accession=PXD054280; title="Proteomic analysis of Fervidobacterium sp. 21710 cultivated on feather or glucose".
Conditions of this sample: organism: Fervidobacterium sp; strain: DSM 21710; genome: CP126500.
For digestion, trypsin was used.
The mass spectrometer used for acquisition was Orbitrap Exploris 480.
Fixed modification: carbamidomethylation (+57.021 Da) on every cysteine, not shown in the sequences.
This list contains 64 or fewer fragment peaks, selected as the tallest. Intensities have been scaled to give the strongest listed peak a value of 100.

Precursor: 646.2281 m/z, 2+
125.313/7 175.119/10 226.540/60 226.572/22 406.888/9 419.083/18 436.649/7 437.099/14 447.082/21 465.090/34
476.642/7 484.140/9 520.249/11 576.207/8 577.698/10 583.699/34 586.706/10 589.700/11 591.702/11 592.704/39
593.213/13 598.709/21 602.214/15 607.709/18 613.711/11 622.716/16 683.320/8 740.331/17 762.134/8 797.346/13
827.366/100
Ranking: no reliable match